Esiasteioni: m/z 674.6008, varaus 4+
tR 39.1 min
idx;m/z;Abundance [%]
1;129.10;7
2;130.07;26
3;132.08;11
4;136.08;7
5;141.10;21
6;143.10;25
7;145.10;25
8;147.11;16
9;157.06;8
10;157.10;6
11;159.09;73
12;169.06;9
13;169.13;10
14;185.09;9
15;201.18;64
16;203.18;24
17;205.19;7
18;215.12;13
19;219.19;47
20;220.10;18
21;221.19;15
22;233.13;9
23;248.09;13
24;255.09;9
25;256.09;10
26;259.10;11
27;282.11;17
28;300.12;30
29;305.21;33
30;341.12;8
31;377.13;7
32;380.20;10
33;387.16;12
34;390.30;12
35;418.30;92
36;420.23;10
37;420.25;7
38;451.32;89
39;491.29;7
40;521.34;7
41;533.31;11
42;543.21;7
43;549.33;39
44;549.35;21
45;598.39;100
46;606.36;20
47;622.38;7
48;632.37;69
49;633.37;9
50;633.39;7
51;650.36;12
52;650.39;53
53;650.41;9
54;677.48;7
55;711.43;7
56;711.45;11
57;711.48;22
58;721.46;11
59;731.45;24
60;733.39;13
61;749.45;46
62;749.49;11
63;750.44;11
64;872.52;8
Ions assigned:
451.32 y1
598.39 y2
711.48 y3
418.30 b1
549.33 b2
650.39 b3
749.45 b4
632.37 b3-H2O
731.45 b4-H2O
390.30 a1
521.34 a2
721.46 a4
157.10 internal PS-CO
185.09 internal PS
282.11 internal PSD-H2O
300.12 internal PSD
377.13 internal SDSS
159.09 immonium W
305.21 cleaved tag
Shortlist: {"(itraq8)-LMTVPSDSSSSGSSGNWLFK(itraq8)": 0.90}
Theoretical neutral mass: 2694.3784 Da | Intensity explained: 54% | From protein: 26S proteasome non-ATPase regulatory subunit 2 homolog (Ahy_A03g015199, A0A445E060) | Organism: Arachis hypogaea | Neutral mass: 2694.374 Da | Order not fixed by the main ion series: P5-W17

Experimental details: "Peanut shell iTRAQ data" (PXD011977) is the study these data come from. Organism(s): Arachis hypogaea. Conditions of this sample: run type: fraction series; material: shell; extract: high-pH reversed-phase peptide fraction; itraq channels: mixed treatment conditions. enzyme=trypsin. Note that the instrument was TripleTOF 5600.